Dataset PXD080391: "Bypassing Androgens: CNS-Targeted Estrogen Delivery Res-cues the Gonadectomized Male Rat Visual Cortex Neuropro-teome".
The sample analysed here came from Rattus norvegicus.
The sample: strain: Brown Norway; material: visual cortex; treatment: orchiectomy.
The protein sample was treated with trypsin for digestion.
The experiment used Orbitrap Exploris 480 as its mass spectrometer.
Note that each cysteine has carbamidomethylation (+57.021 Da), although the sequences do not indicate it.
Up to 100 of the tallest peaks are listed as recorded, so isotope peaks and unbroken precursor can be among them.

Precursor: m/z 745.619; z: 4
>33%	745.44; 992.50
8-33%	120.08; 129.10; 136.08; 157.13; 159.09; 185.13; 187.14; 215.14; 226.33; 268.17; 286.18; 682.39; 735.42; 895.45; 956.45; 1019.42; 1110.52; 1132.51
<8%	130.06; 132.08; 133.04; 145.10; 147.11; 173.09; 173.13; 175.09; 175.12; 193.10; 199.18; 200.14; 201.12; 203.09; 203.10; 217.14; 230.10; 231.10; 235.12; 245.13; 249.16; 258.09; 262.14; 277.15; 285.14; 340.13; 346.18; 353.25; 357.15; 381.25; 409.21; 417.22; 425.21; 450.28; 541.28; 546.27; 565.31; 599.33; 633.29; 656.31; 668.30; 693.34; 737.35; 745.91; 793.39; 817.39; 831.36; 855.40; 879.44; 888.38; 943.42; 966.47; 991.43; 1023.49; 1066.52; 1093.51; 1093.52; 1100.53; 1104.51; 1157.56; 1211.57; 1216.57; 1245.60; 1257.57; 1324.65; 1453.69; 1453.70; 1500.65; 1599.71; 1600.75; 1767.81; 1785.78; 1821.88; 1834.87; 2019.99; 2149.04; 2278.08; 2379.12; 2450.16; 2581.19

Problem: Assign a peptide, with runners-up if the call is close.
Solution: {"LATLMATEEGKPHFELTSGSSVFHFDK": "99%"}

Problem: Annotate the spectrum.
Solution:
* 120.08 = immonium F
* 129.10 = y_1-H2O
* 147.11 = y_1
* 157.13 = a_2
* 185.13 = b_2
* 262.14 = y_2
* 268.17 = b_3-H2O
* 286.18 = b_3
* 346.18 = internal TLM
* 381.25 = b_4-H2O
* 409.21 = y_3
* 417.22 = internal ATLM
* 546.27 = y_4
* 693.34 = y_5
* 817.39 = y_22³⁺
* 879.44 = y_7
* 966.47 = y_8
* 1023.49 = y_9
* 1110.52 = y_10
* 1211.57 = y_11
* 1324.65 = y_12
* 1453.70 = y_13
* 1600.75 = y_14
* 1834.87 = y_16
* 2019.99 = y_18
* 2149.04 = y_19
* 2278.08 = y_20
* 2379.12 = y_21
* 2450.16 = y_22
* 2581.19 = y_23
Probable second peptide in the scan: QNNICFDNWWVDEYHTQADHSAAR/4 at m/z 745.07, with y_1 175.12, b_3 357.15, y_5 541.28, y_6 656.31, y_8 855.40, y_9 956.45, y_10 1093.51, y_13 1500.65, y_14 1599.71, y_15 1785.78